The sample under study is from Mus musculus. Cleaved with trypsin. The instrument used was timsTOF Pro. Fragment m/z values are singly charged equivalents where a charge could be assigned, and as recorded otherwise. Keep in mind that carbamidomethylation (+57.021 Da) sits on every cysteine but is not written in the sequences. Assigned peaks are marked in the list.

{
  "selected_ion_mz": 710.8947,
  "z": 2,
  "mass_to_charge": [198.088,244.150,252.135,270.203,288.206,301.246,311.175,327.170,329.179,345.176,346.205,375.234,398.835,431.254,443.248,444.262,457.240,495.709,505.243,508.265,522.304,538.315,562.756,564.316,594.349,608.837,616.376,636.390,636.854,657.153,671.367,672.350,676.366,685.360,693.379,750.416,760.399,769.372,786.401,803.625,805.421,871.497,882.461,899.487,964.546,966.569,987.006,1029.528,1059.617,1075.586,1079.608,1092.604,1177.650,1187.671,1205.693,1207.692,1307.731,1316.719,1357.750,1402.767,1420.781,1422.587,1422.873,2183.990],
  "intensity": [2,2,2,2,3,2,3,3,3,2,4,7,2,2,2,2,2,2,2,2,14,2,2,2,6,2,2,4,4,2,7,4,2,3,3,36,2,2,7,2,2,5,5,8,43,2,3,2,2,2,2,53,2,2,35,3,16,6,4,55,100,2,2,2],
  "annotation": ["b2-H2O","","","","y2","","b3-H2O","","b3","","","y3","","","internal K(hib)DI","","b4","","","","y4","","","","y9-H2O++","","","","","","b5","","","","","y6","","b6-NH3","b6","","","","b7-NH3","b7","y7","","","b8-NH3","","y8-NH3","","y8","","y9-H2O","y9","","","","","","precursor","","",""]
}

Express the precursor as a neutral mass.
The expression (m/z − 1.00728) × 2 evaluates to 1419.775 Da.

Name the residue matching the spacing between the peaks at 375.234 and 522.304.
The gap comes to 147.070. The residue that fits is phenylalanine (F), residue mass 147.068.

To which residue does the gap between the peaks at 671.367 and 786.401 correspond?
Difference 115.034, in line with aspartate (D) (residue mass 115.027).

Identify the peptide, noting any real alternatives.
NTLQK(hib)DIFSIR
Estimated probability: 90%

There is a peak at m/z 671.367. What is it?
The ion b5 accounts for m/z 671.367: the first 5 residues (NTLQK), charge 1+.

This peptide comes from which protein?
Immunity-related GTPase family M protein 3 (Igtp, Q9DCE9), residues 255 to 265.

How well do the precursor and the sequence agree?
Referenced to the computed m/z of 710.8934, the error is +1.9 ppm.

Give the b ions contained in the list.
b3, b4, b5, b6 and b7.